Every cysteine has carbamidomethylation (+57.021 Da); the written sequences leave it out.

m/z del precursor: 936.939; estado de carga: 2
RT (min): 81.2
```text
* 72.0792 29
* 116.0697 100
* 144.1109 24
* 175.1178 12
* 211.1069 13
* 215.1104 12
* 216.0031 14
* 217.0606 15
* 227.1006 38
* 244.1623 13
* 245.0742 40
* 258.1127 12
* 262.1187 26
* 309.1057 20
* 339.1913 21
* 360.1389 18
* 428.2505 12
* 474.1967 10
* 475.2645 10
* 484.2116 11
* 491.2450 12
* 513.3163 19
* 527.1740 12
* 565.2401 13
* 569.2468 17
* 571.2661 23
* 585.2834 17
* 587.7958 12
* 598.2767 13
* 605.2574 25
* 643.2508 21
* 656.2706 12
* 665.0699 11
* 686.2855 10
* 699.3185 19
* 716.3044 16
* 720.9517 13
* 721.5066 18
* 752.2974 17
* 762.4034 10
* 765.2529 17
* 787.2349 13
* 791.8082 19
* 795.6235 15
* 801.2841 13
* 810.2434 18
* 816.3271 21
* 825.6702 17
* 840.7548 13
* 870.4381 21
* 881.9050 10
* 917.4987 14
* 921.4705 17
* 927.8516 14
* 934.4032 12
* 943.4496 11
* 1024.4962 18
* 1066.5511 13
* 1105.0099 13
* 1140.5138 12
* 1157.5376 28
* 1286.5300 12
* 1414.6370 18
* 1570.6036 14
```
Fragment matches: y1 +P at 116.07, y3 +DE at 360.14, y6 +QEV at 716.30, b2 +FN at 262.12, b5 +LDD at 605.26, b8 +PQI at 943.45, b10 +DV at 1157.54, b12 +QE at 1414.64, y2-H2O at 227.10, b10-NH3 at 1140.51, imm(V) at 72.08
Call: FNLDDPQIDVQEVDEP (prob. 75%)

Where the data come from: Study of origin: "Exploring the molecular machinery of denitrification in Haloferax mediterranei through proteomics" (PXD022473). The analysed material came from Haloferax mediterranei ATCC 33500. Recorded for this sample: strain: R-4 (ATCC 33500); material: membrane fraction (detergent micelles); genotype: wild type; treatment: anaerobic with 50 mM nitrate (denitrifying); time: 6 days anaerobic incubation; medium: 20% salt water with 0.5% yeast extract; extract: Triton X-100 solubilised membrane proteins; method: reversed-phase peptide LC, positive ESI QTOF, Auto MS/MS. Proteolysis was carried out with trypsin. Peptides were fragmented with CID.